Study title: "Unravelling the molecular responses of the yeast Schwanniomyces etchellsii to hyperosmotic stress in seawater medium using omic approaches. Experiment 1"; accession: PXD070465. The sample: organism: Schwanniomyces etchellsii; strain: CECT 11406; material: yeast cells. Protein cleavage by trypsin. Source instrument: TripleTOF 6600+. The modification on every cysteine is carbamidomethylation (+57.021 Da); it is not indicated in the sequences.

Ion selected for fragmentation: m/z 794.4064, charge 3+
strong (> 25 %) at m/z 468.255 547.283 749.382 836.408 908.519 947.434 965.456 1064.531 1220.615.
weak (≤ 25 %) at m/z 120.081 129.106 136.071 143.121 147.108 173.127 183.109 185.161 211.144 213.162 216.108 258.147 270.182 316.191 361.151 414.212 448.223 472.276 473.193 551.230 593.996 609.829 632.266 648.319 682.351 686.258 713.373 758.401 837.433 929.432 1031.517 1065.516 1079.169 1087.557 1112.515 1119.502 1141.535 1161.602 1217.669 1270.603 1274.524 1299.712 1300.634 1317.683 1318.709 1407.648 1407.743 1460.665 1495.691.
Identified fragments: 120.081 = immonium F; 258.147 = internal-SLG; 270.182 = internal-LGV; 448.223 = y4; 472.276 = internal-KLET; 547.283 = y5; 609.829 = b11^2+; 648.319 = y6; 749.382 = y7; 836.408 = y8; 947.434 = y9-H2O; 965.456 = y9; 1031.517 = b9-NH3; 1064.531 = y10; 1161.602 = b10; 1220.615 = y12; 1299.712 = b12-H2O; 1317.683 = b12
Potential peptides:
- IDFNKLETSLGVVESTTVDGTR (confidence 0.90)
Formula: C102H169N27O38
Calculated monoisotopic mass: 2380.2122 Da
Backbone bonds with an ion: 9 of 21
Neutral mass: 2380.197 Da